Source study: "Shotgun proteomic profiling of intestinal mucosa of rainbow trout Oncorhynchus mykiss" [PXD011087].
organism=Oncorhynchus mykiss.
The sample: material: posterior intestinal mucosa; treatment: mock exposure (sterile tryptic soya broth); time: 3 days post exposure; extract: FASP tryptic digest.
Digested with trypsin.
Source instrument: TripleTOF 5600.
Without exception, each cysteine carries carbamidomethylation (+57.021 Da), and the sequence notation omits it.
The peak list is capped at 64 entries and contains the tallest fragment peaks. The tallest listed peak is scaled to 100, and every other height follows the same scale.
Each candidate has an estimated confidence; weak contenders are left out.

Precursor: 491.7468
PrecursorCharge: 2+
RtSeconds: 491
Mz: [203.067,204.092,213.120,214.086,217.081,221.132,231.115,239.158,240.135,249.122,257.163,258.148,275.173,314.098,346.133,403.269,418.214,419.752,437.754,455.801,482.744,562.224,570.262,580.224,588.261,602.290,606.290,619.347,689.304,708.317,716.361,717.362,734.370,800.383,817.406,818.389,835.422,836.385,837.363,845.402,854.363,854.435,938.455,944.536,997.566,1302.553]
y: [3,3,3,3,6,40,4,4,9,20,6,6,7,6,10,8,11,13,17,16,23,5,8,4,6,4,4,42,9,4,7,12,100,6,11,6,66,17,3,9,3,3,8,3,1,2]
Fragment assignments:
| m/z | ion |
|---|---|
| 275.17 | y2 |
| 403.27 | y3 |
| 619.35 | y5 |
| 734.37 | y6 |
| 835.42 | y7 |
| 418.21 | y7^2+ |
| 249.12 | b2 |
| 580.22 | b5 |
| 708.32 | b6 |
| 836.39 | b7 |
| 257.16 | y2-18 |
| 258.15 | y2-17 |
| 716.36 | y6-18 |
| 817.41 | y7-18 |
| 818.39 | y7-17 |
| 231.12 | b2-18 |
| 562.22 | b5-18 |
| 221.13 | a2 |
| 482.74 | precursor-18^2+ |
| 203.07 | int. DS |
| 217.08 | int. TD |
Likeliest peptide: FTDSEKQK
Certainty: 99%
Lower-ranked matches: n/a
Error: +2.4 ppm | Backbone bonds with an ion: 6 of 7 | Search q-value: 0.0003 | Order not shown by the fragments: S4-E5